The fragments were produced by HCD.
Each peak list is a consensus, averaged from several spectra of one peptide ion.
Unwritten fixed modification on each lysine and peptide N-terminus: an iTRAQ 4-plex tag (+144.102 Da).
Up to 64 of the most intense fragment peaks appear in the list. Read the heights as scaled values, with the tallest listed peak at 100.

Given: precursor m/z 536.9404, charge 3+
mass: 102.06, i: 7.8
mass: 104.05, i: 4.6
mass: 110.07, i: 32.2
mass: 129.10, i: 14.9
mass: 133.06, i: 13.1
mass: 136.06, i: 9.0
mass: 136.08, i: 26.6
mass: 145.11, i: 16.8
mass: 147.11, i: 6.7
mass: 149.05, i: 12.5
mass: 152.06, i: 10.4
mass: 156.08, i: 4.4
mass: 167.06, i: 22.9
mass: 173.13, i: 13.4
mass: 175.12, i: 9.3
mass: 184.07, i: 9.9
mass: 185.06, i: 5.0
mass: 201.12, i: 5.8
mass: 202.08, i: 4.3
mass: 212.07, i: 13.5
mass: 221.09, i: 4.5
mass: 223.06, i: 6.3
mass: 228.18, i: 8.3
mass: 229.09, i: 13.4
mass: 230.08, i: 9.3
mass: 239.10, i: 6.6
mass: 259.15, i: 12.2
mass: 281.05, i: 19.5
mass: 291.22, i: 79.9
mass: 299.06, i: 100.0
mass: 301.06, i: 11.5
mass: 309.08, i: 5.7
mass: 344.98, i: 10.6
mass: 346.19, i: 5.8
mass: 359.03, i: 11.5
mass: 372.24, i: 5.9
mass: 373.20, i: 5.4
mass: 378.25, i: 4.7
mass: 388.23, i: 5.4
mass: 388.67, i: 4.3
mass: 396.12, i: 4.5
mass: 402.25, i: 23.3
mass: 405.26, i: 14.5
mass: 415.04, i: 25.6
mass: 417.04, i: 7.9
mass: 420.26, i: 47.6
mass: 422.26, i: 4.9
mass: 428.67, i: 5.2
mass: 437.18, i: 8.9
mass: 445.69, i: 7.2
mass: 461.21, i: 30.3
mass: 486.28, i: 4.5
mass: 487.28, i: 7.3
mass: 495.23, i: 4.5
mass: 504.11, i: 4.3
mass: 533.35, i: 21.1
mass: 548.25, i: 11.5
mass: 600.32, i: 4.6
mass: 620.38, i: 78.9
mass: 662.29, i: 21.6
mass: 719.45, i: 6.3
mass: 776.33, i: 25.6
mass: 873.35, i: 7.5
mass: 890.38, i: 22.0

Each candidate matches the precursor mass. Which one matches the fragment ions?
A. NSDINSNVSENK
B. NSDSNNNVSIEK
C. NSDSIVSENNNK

B, sequence NSDSNNNVSIEK.

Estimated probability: 99%
Fragment ions: 102.06 = imm E, 145.11 = intact tag, 173.13 = int. SI-28, 184.07 = int. SN-18, 201.12 = int. SI, 202.08 = int. SN, 229.09 = int. NN, 259.15 = b1, 291.22 = y1, 346.19 = b2, 402.25 = y2-18, 420.26 = y2, 461.21 = b3, 533.35 = y3, 548.25 = b4, 620.38 = y4, 662.29 = b5, 719.45 = y5, 776.33 = b6, 873.35 = b7-17, 890.38 = b7